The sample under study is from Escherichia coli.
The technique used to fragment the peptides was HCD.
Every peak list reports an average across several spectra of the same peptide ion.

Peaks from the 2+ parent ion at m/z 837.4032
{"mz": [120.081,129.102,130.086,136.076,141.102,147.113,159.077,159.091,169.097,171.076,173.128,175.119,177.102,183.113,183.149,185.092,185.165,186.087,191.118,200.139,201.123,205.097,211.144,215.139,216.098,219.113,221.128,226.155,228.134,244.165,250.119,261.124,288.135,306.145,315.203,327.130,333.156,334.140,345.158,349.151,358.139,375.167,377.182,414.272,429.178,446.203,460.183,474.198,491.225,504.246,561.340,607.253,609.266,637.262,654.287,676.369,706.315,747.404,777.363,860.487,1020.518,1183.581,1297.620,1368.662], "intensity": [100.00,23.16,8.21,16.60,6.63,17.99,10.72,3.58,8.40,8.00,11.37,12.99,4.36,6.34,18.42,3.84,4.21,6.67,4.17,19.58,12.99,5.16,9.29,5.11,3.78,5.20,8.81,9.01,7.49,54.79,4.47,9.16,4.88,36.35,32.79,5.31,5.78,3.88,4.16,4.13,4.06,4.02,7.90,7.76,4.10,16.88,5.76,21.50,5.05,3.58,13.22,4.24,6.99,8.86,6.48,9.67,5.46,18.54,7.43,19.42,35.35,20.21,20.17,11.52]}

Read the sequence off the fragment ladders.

Precursor: m/z 837.4032; charge: 2+; neutral mass: 1672.792 Da.

From the C-terminus, the y series, with water plus one proton (19.018) as its origin:
y1 147.113: +128.095 = K
y2 244.165: +97.052 = P
y3 315.203: +71.038 = A
y4 414.272: +99.069 = V
y5 561.340: +147.068 = F
y6 676.369: +115.029 = D
y7 747.404: +71.035 = A
y8 860.487: +113.083 = L/I
y(n) 1020.518: +160.031 = a mass that would fit C + G
y(n) 1183.581: +163.063 = Y
y(n) 1297.620: +114.039 = N
y(n) 1368.662: +71.042 = A
Last y -> MH+ (whole peptide): 305.14 = a gap of unknown composition

With a proton (1.007) as the starting point, the b ladder from the N-terminus reads:
b2 159.077: +158.070 = a mass that would fit A + S, or G + T
b3 306.145: +147.068 = F
b4 377.182: +71.037 = A
b5 491.225: +114.043 = N
b6 654.287: +163.062 = Y

The steps fix <158.070>FANY<160.031>LADFVAPK, where a mass stands for residues that they leave open. L stands for leucine or isoleucine, which have the same mass.

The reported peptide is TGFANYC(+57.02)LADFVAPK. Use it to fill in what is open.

The gap of 158.070 is TG, calculated 158.069.
The gap of 160.031 is C(+57.02), calculated 160.031.
Whole peptide: calculated 1672.792 Da, measured 1672.792.

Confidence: very strong, 99%
Explained peaks:
immonium F	120.08
y2	244.17
b3	306.15
y9	1020.52
y3	315.20
y1-H2O	129.10
b5-NH3	474.20
y10	1183.58
y11	1297.62
y8	860.49
y7	747.40
y1	147.11
immonium Y	136.08
y5	561.34
y12	1368.66
b2	159.08
y6	676.37
y2-H2O	226.16
b6-NH3	637.26
AP internal	169.10
y1-NH3	130.09
b4	377.18
y4	414.27
AN internal	186.09
AP-CO internal	141.10
b6	654.29
FAN internal	333.16
C(+57.02)LAD internal	460.18
FA internal	219.11
GF internal	205.10
b5	491.23
b3-H2O	288.14
GF-CO internal	177.10
FA-CO internal	191.12
C(+57.02)LA internal	345.16
ANY internal	349.15
ADF internal	334.14